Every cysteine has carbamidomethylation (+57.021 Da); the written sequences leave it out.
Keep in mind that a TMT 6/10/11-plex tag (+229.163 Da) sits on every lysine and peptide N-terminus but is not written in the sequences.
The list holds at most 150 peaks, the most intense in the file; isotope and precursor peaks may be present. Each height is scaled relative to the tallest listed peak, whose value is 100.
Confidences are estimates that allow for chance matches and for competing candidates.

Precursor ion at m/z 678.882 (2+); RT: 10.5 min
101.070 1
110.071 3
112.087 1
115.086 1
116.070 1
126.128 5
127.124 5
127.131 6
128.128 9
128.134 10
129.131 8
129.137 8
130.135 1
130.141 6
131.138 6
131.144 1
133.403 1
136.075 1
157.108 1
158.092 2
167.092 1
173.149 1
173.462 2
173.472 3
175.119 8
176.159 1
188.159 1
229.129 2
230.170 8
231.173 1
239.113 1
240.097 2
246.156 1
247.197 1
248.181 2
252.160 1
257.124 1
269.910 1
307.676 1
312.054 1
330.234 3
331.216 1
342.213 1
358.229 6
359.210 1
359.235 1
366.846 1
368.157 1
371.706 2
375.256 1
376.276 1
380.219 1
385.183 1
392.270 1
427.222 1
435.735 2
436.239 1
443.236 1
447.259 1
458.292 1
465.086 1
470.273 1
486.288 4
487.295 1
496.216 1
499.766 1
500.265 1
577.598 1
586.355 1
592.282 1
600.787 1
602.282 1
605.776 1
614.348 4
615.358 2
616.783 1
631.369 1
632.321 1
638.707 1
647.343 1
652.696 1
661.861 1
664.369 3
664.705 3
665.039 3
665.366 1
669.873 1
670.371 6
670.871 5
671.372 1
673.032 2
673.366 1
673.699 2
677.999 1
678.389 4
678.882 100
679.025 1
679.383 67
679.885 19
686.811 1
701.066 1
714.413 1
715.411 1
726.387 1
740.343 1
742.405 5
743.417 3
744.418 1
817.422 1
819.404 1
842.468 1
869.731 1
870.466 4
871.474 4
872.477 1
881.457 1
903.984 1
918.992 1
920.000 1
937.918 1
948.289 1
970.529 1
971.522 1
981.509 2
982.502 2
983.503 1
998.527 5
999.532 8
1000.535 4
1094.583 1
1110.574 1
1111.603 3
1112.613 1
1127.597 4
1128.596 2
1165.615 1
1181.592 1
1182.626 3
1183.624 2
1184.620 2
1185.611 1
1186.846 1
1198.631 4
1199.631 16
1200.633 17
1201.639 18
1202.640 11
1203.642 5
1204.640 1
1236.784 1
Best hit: QQQQQQLAR, near certain, 99%
Mods: only the fixed ones; Explained intensity: 68%; Stretches of unproven order: none
Matched peaks: 175.119 y1; 246.156 y2; 871.474 y7; 999.532 y8; 358.229 b1; 486.288 b2; 614.348 b3; 742.405 b4; 870.466 b5; 998.527 b6; 1111.603 b7; 157.108 y1-H2O; 158.092 y1-NH3; 229.129 y2-NH3; 342.213 y3-NH3; 470.273 y4-NH3; 726.387 y6-NH3; 982.502 y8-NH3; 1094.583 b7-NH3; 1165.615 b8-NH3; 330.234 a1; 458.292 a2; 586.355 a3; 714.413 a4; 842.468 a5; 970.529 a6; 669.873 precursor-H2O++; 670.371 precursor-NH3++; 678.882 precursor++; 385.183 internal QQQ; 101.070 imm Q; 112.087 imm R-NH3; 230.170 cleaved tag; 126.128 tag reporter; 127.124 tag reporter; 127.131 tag reporter; 128.128 tag reporter; 128.134 tag reporter; 129.131 tag reporter; 129.137 tag reporter; 130.135 tag reporter; 130.141 tag reporter; 131.138 tag reporter; 131.144 tag reporter; 231.173 cleaved tag M+1; 359.235 b1 M+1; 487.295 b2 M+1; 670.871 precursor-NH3++ M+1; 671.372 precursor-NH3++ M+2; 679.383 precursor++ M+1; 679.885 precursor++ M+2; 715.411 a4 M+1; 872.477 y7 M+1; 983.503 y8-NH3 M+1; 1000.535 y8 M+1; 1112.613 b7 M+1

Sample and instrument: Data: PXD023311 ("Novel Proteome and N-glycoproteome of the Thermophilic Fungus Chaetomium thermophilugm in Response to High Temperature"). Biological source: Thermochaetoides thermophila. Conditions of this sample: strain: CGMCC 3.17990; material: mycelium; medium: CCM medium; time: 3 days growth; temperature: 30, 50 and 55 °C mixed in one TMT set; fraction: 3. The digestion used trypsin. Instrument: Q Exactive Plus, HCD.